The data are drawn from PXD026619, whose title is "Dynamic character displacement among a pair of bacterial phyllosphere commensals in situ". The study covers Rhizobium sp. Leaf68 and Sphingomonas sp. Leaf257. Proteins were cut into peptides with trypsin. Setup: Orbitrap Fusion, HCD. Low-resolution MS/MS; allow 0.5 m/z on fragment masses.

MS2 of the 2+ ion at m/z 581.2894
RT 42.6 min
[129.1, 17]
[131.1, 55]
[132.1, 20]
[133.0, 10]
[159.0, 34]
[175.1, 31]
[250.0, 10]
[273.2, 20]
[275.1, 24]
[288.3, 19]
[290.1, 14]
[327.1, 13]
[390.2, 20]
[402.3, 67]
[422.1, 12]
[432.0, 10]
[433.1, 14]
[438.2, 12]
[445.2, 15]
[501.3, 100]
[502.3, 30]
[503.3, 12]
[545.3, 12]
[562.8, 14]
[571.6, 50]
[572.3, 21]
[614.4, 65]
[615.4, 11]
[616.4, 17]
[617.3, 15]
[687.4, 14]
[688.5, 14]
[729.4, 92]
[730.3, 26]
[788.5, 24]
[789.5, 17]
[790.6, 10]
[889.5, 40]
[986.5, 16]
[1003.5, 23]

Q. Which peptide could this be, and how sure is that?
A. SANC[Carbamidomethyl]DIVNLR
Assignment confidence: 0.99

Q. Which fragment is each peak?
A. 131.1 a2, 159.0 b2, 175.1 y1, 273.2 b3, 288.3 y2, 402.3 y3, 433.1 b4, 445.2 y7++, 501.3 y4, 572.3 p-H2O++, 614.4 y5, 615.4 y5 13C, 729.4 y6, 730.3 y6 13C, 889.5 y7, 986.5 y8-NH3, 1003.5 y8